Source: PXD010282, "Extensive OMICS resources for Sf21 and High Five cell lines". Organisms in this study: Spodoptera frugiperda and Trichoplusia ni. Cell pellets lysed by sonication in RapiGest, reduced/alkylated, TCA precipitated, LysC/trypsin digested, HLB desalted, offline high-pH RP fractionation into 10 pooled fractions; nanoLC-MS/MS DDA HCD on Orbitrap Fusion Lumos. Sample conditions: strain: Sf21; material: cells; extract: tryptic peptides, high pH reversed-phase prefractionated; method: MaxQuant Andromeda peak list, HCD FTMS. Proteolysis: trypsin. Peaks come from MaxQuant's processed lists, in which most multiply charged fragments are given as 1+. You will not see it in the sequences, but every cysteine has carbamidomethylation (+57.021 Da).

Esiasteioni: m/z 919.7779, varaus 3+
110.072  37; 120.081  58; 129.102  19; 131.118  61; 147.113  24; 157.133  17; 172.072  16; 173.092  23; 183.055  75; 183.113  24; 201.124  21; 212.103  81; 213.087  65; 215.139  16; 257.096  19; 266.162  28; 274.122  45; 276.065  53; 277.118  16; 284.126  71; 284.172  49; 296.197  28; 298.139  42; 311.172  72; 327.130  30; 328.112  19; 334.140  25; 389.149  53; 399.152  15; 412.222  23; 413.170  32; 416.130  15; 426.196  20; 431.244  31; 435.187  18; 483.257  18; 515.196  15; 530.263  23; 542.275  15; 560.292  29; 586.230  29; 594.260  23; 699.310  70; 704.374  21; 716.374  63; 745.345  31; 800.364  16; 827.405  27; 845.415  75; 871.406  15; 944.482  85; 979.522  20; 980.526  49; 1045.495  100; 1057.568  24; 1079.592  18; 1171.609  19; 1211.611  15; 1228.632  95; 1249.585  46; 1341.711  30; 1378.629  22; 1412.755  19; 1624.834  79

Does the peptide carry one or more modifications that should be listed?
Modifications to report: none.

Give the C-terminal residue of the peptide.
Lysine (K)

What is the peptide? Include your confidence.
LCDPNVTAFDPDALGNLVEGVEFHK (confidence 0.99)

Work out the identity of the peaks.
147.113 is y1+, 284.172 is y2+, 431.244 is y3+, 716.374 is y6+, 845.415 is y7+, 944.482 is y8+, 1057.568 is y9+, 1171.609 is y10+, 1228.632 is y11+, 1341.711 is y12+, 1412.755 is y13+, 1624.834 is y15+, 274.122 is b2+, 389.149 is b3+, 699.310 is b6+, 800.364 is b7+, 871.406 is b8+, 129.102 is y1-H2O+, 266.162 is y2-H2O+, 542.275 is y4-H2O+, 827.405 is y7-H2O+, 1211.611 is y11-NH3+, 172.072 is int(GN), 173.092 is int(TA), 183.113 is int(VT-H2O), 201.124 is int(VT), 212.103 is int(PN), 213.087 is int(DP), 276.065 is int(CD), 277.118 is int(EF), 284.126 is int(PDA), 311.172 is int(PNV), 327.130 is int(DPN), 328.112 is int(DPD), 334.140 is int(AFD), 399.152 is int(DPDA), 412.222 is int(PNVT), 426.196 is int(DPNV), 435.187 is int(TAFD), 483.257 is int(PNVTA), 110.072 is immonium H, 120.081 is immonium F